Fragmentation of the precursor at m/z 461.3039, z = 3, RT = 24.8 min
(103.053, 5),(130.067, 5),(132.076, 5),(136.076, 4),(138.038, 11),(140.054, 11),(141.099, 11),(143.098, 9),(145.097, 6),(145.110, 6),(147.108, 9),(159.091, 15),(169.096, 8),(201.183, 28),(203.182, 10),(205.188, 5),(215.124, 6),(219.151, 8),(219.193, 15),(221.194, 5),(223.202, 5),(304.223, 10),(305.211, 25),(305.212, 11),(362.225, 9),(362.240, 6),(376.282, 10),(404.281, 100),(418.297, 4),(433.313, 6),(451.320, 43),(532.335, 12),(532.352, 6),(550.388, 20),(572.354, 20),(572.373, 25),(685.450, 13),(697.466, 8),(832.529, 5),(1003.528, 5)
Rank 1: (+304.21)-VPAIFVK(+304.21) - high, 98%
Modifications: an iTRAQ 8-plex tag on the N-terminus and an iTRAQ 8-plex tag on K7
Chemical formula: C53[13C]14H112N14[15N]2O14
Calculated mass: 1380.8954 Da
Explained intensity: 46%
Bonds covered: 5 of 6
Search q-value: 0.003
Observed mass: 1380.890 Da
Order not fixed by the main ion series: P2-A3
Assigned peaks:
ion	m/z
y1	451.320
y2	550.388
y3	697.466
b1	404.281
b3	572.373
b4	685.450
b5	832.529
a1	376.282
PA internal	169.096
cleaved tag	305.212

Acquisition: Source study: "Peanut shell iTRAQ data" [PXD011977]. The sample was prepared from Arachis hypogaea. Recorded for this sample: run type: fraction series; material: shell; extract: high-pH reversed-phase peptide fraction; itraq channels: mixed treatment conditions. The digest was prepared with trypsin. MS used: TripleTOF 5600.